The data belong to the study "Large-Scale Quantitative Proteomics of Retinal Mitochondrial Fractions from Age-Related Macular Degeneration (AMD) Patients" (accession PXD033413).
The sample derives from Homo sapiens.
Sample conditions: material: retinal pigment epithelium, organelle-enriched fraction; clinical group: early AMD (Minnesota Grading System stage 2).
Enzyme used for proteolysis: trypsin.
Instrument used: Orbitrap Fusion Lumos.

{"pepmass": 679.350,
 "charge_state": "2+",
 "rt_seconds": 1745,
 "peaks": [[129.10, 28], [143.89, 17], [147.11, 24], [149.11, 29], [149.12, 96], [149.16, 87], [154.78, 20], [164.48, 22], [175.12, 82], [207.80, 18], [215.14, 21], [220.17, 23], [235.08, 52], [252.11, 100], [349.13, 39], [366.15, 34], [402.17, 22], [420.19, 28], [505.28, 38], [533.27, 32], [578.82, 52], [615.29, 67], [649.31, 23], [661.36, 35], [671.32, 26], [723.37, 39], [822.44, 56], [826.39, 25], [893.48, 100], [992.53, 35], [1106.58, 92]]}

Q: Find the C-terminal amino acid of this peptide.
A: Arginine (R)

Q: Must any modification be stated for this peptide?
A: The answer is no.

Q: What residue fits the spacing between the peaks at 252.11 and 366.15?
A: The interval measures 114.04 and matches asparagine (N), residue mass 114.04.

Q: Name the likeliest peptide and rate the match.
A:
  NHNVAVYSIQGR	very high, 99%

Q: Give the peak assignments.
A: 175.12 -> y(1), 235.08 -> b(2)-17, 252.11 -> b(2), 349.13 -> b(3)-17, 366.15 -> b(3), 723.37 -> y(6), 822.44 -> y(7), 893.48 -> y(8), 992.53 -> y(9), 1106.58 -> y(10)

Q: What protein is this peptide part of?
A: Protein phosphatase 1L (PPM1L, Q5SGD2), residues 90 to 101.

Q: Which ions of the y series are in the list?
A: y1, y6, y7, y8, y9 and y10.

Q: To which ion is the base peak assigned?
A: The annotation at m/z 252.11 is b(2), which stands for the first 2 residues (NH), charge 1+.